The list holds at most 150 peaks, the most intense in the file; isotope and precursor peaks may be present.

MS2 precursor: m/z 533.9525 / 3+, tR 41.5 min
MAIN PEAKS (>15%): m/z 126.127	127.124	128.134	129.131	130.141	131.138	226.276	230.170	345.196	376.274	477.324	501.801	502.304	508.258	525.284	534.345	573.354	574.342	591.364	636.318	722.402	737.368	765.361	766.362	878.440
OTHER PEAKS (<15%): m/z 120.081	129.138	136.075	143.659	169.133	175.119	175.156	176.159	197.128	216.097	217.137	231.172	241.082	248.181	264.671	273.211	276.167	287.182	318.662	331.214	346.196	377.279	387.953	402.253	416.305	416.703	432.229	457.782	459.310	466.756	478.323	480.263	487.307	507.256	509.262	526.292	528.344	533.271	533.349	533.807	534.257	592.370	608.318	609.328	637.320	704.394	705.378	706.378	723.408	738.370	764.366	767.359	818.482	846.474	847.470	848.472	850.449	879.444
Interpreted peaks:
- y1, 376.274
- y2, 477.324
- y3, 591.364
- y4, 722.402
- b1, 345.196
- b2, 508.258
- b3, 636.318
- b4, 765.361
- b5, 878.440
- y2-H2O, 459.310
- y3-H2O, 573.354
- y3-NH3, 574.342
- y3-H2O++, 287.182
- y4-H2O, 704.394
- y4-NH3, 705.378
- a2, 480.263
- a3, 608.318
- a4, 737.368
- a5, 850.449
- internal NT, 216.097
- internal YQEL, 534.257
- immonium Y, 136.075
- cleaved tag, 230.170
- reporter, 126.127
- reporter, 127.124
- reporter, 128.134
- reporter, 129.131
- reporter, 129.138
- reporter, 130.141
- reporter, 131.138
- cleaved tag isotope, 231.172
- b1 isotope, 346.196
- y1 isotope, 377.279
- y2 isotope, 478.323
- b2 isotope, 509.262
- y3 isotope, 592.370
- b3 isotope, 637.320
- y4-NH3 isotope, 706.378
- y4 isotope, 723.408
- a4 isotope, 738.370
- b4 isotope, 766.362
- b4 2nd isotope, 767.359
- b5 isotope, 879.444
ID: [+229.1629]-DYQELMNTK[+229.1629] 99%
Modifications: a TMT 6/10/11-plex tag on the N-terminus and a TMT 6/10/11-plex tag on K9; Chemical formula: C64[13C]8H116N14[15N]2O22S; Monoisotopic mass: 1598.8380 Da; Mass error: -1.4 ppm; Matched intensity: 74%; Backbone bonds with an ion: 8 of 8; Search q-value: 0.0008; From protein: Keratin, type II cytoskeletal 1 (KRT1, P04264); Position in protein: 464-472; Precursor neutral mass: 1598.836 Da

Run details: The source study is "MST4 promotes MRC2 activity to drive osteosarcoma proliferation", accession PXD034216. The sample was sourced from Homo sapiens. Experimental condition: strain: SaOS-2; material: osteosarcoma cells; tmt mix: MST4 overexpression and empty vector control, three replicates each. Proteolysis was carried out with trypsin. The mass spectrometer used was Orbitrap Fusion, with HCD as the fragmentation method.